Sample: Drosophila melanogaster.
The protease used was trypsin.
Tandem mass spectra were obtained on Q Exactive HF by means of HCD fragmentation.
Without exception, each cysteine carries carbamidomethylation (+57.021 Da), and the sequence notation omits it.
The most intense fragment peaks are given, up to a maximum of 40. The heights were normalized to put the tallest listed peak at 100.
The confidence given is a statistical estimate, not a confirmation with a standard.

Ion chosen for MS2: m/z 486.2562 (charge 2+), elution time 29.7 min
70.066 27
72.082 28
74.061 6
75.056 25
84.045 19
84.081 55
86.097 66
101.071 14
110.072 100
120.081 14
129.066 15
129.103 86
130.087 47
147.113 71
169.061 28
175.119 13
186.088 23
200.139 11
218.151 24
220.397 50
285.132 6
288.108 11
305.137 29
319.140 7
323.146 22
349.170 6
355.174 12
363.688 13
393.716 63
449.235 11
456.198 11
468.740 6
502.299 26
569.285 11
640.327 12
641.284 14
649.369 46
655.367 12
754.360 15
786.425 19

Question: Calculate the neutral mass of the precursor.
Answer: Neutral mass: 970.498 Da; formula: (m/z − 1.00728) × 2.

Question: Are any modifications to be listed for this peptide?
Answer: Negative.

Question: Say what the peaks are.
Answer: 84.045 [imm(Q-NH3)]; 84.081 [imm(K-NH3)]; 86.097 [imm(L/I)]; 101.071 [imm(Q)]; 110.072 [imm(H)]; 120.081 [imm(F)]; 129.103 [y1-H2O]; 130.087 [y1-NH3]; 147.113 [y1]; 169.061 [b2-NH3]; 186.088 [b2]; 200.139 [y2-H2O]; 218.151 [y2]; 305.137 [b3-H2O]; 319.140 [int. FGN]; 323.146 [b3]; 393.716 [y7 2+]; 449.235 [y8-NH3 2+]; 456.198 [int. HFGN]; 502.299 [y5]; 641.284 [b6]; 649.369 [y6]; 754.360 [b7]; 786.425 [y7]

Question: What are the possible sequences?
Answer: GQHFGNLAK
ID confidence: 99%

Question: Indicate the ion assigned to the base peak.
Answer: Peak at m/z 110.072, assigned imm(H): the immonium ion of histidine.

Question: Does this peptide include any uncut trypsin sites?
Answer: It has none.

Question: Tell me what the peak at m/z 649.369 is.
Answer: The ion y6 accounts for m/z 649.369: the last 6 residues (FGNLAK), charge 1+.

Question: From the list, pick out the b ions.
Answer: b2, b3, b6 and b7.